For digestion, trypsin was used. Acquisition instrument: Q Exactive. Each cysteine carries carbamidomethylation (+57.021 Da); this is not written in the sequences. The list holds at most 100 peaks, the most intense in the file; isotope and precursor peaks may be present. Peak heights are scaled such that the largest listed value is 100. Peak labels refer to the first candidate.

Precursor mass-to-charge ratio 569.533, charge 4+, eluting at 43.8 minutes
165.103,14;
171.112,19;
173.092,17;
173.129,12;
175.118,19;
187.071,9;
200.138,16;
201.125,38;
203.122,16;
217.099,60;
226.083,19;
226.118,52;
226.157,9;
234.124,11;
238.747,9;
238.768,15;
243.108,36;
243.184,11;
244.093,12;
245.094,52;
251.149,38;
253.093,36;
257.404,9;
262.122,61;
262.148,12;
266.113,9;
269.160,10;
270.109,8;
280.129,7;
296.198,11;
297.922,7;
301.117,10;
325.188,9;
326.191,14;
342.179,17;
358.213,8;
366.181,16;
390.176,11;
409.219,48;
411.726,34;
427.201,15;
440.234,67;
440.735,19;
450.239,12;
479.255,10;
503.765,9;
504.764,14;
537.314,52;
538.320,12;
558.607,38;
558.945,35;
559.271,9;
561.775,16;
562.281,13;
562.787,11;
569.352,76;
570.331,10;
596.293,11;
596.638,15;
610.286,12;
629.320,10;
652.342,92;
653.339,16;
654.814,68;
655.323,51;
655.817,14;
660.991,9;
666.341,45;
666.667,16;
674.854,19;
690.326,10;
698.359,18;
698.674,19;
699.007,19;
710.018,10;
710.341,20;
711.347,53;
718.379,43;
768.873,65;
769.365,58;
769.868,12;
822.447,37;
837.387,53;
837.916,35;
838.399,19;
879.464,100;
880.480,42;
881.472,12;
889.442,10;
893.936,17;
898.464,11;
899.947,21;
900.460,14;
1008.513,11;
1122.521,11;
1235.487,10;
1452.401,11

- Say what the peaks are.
  * 171.112 = int IG
* 175.118 = y1
* 187.071 = int GE
* 226.083 = int EN-H2O
* 234.124 = a2
* 243.108 = int NQ
* 244.093 = int EN
* 245.094 = b2-NH3
* 251.149 = int LH
* 253.093 = int HD
* 262.122 = b2
* 262.148 = y2
* 269.160 = y4 2+
* 301.117 = int GEN
* 342.179 = int NQV
* 390.176 = b3
* 409.219 = y3
* 411.726 = y7 2+
* 440.234 = y8 2+
* 440.735 = y8 2+ isotope
* 503.765 = b9-H2O 2+
* 504.764 = y9 2+
* 537.314 = y4
* 538.320 = y4 isotope
* 558.607 = y15 3+
* 558.945 = y15 3+ isotope
* 561.775 = y10 2+
* 562.281 = y10 2+ isotope
* 562.787 = y10 2+ 2nd isotope
* 596.293 = y16 3+
* 629.320 = y17 3+
* 652.342 = y5
* 653.339 = y5 isotope
* 654.814 = y12 2+
* 690.326 = b12-NH3 2+
* 710.018 = y19 3+
* 711.347 = y13 2+
* 768.873 = y14 2+
* 822.447 = y7
* 837.387 = y15 2+
* 879.464 = y8
* 893.936 = y16 2+
* 1008.513 = y9

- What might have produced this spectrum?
  FNQVLHDIGENEGGIDKFSR, probability 99%

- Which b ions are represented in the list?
  b2 and b3.

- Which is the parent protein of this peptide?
  1,4-alpha-glucan branching enzyme (Gbe1, A0A0G2JTB2), residues 52 to 71.